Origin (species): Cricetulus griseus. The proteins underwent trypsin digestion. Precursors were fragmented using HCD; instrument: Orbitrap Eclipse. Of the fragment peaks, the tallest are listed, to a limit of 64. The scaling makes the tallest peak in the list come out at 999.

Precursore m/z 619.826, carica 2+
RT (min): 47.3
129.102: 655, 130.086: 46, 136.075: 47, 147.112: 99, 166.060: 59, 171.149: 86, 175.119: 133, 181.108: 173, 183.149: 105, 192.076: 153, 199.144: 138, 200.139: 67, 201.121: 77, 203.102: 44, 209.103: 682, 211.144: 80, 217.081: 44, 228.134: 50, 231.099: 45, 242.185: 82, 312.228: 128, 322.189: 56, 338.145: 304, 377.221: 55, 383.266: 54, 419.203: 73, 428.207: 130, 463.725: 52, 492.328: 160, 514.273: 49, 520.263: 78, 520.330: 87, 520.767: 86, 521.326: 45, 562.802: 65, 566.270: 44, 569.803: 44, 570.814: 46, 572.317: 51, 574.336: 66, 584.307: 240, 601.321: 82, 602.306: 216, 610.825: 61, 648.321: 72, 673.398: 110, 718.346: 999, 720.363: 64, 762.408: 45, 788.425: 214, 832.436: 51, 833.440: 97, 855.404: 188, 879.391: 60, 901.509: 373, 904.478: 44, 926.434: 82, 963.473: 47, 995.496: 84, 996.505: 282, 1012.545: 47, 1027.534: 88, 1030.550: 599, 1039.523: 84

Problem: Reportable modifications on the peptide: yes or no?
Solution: No, none.

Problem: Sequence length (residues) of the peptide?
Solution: Length: 11 residues.

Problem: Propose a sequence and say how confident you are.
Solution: AHEIDVQSIAR, 0.99

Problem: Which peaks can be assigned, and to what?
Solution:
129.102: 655 ?, 130.086: 46 ?, 136.075: 47 ?, 147.112: 99 ?, 166.060: 59 ?, 171.149: 86 ?, 175.119: 133 y1, 181.108: 173 a2, 183.149: 105 ?, 192.076: 153 ?, 199.144: 138 ?, 200.139: 67 ?, 201.121: 77 ?, 203.102: 44 ?, 209.103: 682 b2, 211.144: 80 ?, 217.081: 44 ?, 228.134: 50 ?, 231.099: 45 ?, 242.185: 82 ?, 312.228: 128 ?, 322.189: 56 ?, 338.145: 304 b3, 377.221: 55 ?, 383.266: 54 ?, 419.203: 73 ?, 428.207: 130 ?, 463.725: 52 ?, 492.328: 160 ?, 514.273: 49 ?, 520.263: 78 ?, 520.330: 87 ?, 520.767: 86 ?, 521.326: 45 ?, 562.802: 65 ?, 566.270: 44 ?, 569.803: 44 ?, 570.814: 46 ?, 572.317: 51 ?, 574.336: 66 ?, 584.307: 240 y10²⁺, 601.321: 82 ?, 602.306: 216 ?, 610.825: 61 p-H2O²⁺, 648.321: 72 ?, 673.398: 110 y6, 718.346: 999 ?, 720.363: 64 ?, 762.408: 45 ?, 788.425: 214 y7, 832.436: 51 ?, 833.440: 97 ?, 855.404: 188 ?, 879.391: 60 ?, 901.509: 373 y8, 904.478: 44 ?, 926.434: 82 ?, 963.473: 47 ?, 995.496: 84 ?, 996.505: 282 ?, 1012.545: 47 y9-H2O, 1027.534: 88 ?, 1030.550: 599 y9, 1039.523: 84 ?

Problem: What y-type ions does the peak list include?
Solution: y1, y6, y7, y8, y9 and y10.

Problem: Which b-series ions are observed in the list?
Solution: b2 and b3.

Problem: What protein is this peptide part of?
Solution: Kinesin-like protein KIF15 (H671_4g13212, A0A061I2E3), residues 590 to 600; it is shared, with other genes numbering 2.

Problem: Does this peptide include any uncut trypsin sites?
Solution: No, none.